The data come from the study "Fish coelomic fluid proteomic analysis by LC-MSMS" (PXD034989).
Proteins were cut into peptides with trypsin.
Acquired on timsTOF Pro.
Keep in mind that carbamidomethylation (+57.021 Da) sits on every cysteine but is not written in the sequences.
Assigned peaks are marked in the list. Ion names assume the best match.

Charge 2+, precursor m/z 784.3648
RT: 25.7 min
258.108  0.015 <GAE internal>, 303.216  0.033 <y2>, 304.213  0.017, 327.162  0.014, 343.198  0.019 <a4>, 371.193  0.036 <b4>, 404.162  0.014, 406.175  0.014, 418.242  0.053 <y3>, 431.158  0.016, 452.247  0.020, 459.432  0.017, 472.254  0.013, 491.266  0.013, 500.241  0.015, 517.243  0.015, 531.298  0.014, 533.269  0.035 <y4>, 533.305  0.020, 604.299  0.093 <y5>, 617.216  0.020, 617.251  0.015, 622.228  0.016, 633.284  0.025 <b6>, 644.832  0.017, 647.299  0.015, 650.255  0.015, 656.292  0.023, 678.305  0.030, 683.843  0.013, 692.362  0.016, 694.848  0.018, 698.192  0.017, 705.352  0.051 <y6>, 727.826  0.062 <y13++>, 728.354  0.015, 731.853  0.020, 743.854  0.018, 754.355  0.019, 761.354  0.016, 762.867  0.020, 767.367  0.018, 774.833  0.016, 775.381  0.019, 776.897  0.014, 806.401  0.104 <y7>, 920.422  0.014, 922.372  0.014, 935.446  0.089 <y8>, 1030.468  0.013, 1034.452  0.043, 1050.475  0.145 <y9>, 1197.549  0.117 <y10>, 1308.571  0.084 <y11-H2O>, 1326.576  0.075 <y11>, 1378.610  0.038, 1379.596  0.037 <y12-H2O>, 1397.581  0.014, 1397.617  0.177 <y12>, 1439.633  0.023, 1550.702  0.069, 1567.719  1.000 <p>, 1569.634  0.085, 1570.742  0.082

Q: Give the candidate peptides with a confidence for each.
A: LGAEFDETTADDRK 99%

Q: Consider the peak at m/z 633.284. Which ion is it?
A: The peak at m/z 633.284 is b6: the first 6 residues (LGAEFD), charge 1+.

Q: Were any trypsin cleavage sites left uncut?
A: Yes; the enzyme missed 1, after R13.

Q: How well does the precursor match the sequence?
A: The error is -0.7 ppm relative to the theoretical m/z of 784.3654.